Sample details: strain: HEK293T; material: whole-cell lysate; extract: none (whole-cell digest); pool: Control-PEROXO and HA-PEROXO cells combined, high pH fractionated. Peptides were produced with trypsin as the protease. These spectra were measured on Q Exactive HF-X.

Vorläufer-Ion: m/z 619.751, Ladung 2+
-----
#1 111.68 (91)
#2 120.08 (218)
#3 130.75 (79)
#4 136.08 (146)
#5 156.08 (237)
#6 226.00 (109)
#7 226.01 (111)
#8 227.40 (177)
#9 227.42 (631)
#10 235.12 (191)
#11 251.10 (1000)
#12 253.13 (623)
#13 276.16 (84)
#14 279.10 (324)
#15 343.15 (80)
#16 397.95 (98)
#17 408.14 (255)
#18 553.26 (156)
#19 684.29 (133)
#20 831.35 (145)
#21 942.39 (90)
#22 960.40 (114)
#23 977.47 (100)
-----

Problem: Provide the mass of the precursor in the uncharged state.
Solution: That works out to 1237.487 Da: (m/z − 1.00728) × 2.

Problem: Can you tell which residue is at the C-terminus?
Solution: Histidine, H.

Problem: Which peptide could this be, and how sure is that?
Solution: DYEFMWNPH, confident

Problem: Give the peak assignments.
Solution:
120.08 imm F
136.08 imm Y
156.08 y1
235.12 y2-18
251.10 a2
253.13 y2
279.10 b2
408.14 b3
553.26 y4
684.29 y5
831.35 y6
942.39 y7-18
960.40 y7

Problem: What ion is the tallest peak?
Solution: Peak at m/z 251.10, assigned a2: the first 2 residues (DY), charge 1+, minus CO.